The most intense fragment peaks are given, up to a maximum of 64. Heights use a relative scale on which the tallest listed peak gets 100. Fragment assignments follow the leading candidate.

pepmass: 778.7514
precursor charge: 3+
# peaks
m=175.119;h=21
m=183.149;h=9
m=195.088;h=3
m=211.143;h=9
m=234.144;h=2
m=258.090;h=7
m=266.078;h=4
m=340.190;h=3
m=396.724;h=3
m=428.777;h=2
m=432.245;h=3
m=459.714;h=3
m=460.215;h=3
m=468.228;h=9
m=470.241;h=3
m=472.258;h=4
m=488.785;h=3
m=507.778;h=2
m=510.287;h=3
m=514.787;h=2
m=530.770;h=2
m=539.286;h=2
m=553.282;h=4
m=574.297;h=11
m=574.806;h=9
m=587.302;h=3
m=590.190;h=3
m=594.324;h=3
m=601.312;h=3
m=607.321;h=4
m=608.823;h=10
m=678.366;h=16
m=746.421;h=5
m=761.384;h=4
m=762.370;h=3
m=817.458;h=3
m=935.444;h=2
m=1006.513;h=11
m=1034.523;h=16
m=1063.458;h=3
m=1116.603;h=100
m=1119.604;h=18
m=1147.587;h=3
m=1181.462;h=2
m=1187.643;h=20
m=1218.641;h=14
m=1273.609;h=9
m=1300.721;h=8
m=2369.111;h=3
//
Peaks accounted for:
- b2, 195.09
- internal-PC(+57.02), 258.09
- b8-NH3²⁺, 459.71
- b8-NH3²⁺ M+1, 460.22
- b8²⁺, 468.23
- internal-PC(+57.02)VL, 470.24
- y4, 510.29
- b10²⁺, 574.30
- y11²⁺, 594.32
- b11-NH3²⁺, 601.31
- internal-PTTAHV, 607.32
- b6, 678.37
- y6, 746.42
- y7, 817.46
- b8, 935.44
- b9, 1034.52
- y10, 1116.60
- a10, 1119.60
- b10, 1147.59
- y11, 1187.64
- b11, 1218.64
- y12, 1300.72
Top hit: HGLKQNPC(+57.02)VLAPTTAHVSLYK - 90%
Precursor error: +0.4 ppm
Explained intensity: 65%
Precursor neutral mass: 2333.232 Da
Residues the ladder does not order: H1-G2, L3-N6, P7-C8, P12-T14, H16-V17, S18-K21

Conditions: The sample material stems from Nematostella vectensis. The proteins had been digested by trypsin. Source instrument: Q Exactive. Peaks come from MaxQuant's processed lists, in which most multiply charged fragments are given as 1+.